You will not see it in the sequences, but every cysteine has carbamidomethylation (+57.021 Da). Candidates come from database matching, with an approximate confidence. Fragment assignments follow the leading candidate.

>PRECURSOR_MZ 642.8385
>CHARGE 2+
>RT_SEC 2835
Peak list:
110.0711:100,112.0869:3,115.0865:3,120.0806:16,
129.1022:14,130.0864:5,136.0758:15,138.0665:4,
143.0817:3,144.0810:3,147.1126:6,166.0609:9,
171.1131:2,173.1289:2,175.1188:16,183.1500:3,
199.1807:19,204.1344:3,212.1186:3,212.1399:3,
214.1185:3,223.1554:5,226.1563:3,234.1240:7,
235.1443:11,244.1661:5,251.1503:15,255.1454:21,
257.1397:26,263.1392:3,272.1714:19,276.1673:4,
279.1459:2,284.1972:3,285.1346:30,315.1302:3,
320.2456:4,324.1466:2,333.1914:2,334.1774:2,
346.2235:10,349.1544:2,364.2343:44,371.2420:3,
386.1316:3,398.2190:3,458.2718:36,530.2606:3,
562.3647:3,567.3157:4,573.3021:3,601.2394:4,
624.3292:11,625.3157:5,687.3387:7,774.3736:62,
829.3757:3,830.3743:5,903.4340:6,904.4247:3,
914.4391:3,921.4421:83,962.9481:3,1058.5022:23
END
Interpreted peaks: y1 +R at 175.1188 | y2 +P at 272.1714 | y3 +V at 371.2420 | y4 +S at 458.2718 | y5 +D at 573.3021 | y6 +N at 687.3387 | y7 +S at 774.3736 | y8 +F at 921.4421 | y9 +H at 1058.5022 | b3 +LLH at 364.2343 | b8 at 914.4391 | y2-NH3 at 255.1454 | y8-H2O at 903.4340 | b3-H2O at 346.2235 | a2 at 199.1807 | internal-LH-CO at 223.1554 | internal-LH at 251.1503 | internal-HF-CO at 257.1397 | internal-HF at 285.1346 | internal-LHF at 398.2190 | imm. H at 110.0711 | imm. R-NH3 at 112.0869 | imm. F at 120.0806
Sequences that fit:
1) LLHFSNDSVPR (0.99)
Mods: none
Formula: C57H89N17O17
Theoretical neutral mass: 1283.6622 Da
Explained intensity: 75%
From protein: Phosphoinositide 3-kinase regulatory subunit 4 (PIK3R4, Q99570)
Species: Homo sapiens
Measured neutral mass: 1283.662 Da
Stretches of unproven order: none

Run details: The sample was taken from Homo sapiens. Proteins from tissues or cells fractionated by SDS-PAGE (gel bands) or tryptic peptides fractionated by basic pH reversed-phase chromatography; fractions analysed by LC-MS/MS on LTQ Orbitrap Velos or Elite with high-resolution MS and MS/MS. Sample conditions: clinical group: histologically normal; time: adult; material: liver; extract: basic reversed-phase peptide fractionation; method: basic reversed-phase fractionation, LTQ Orbitrap Elite; fraction: 22. Precursors were fragmented using HCD.